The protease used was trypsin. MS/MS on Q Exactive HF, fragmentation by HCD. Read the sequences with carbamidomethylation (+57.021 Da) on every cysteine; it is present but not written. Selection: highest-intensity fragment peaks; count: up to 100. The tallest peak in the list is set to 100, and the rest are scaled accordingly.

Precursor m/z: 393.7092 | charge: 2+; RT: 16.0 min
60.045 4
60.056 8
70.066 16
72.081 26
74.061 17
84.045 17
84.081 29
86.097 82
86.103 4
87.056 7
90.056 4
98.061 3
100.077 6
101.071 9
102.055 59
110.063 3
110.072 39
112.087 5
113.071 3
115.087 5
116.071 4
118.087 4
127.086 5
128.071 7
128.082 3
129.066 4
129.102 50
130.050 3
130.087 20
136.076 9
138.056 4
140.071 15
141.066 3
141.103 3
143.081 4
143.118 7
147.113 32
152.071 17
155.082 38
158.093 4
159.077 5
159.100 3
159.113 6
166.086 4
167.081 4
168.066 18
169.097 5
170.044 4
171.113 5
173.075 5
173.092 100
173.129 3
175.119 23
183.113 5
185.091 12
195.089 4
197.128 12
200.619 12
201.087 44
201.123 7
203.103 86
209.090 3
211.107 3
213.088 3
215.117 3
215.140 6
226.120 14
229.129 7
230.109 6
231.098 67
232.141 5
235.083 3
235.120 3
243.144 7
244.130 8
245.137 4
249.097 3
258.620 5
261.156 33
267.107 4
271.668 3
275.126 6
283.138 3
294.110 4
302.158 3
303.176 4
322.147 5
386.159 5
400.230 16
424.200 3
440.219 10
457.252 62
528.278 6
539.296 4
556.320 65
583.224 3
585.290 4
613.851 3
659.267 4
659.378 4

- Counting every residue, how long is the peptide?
  Peptide length = 8 residues.

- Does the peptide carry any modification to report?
  Negative.

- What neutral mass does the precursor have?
  785.404 Da, found by subtracting 1.00728 from the m/z and multiplying the difference by 2.

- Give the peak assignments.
  175.12 = y1 +R; 232.14 = y2 +G; 303.18 = y3 +A; 400.23 = y4 +P; 200.62 = y4++; 457.25 = y5 +G; 229.13 = y5++; 556.32 = y6 +V; 231.10 = b2 +TE; 158.09 = y1-NH3; 215.12 = y2-NH3; 539.30 = y6-NH3; 213.09 = b2-H2O; 74.06 = a1; 203.10 = a2; 226.12 = GPA internal; 283.14 = GPAG internal; 70.07 = Imm-P; 72.08 = Imm-V; 84.05 = Imm-E-H2O; 102.06 = Imm-E; 112.09 = Imm-R-NH3

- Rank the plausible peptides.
  #1 TEVGPAGR	99%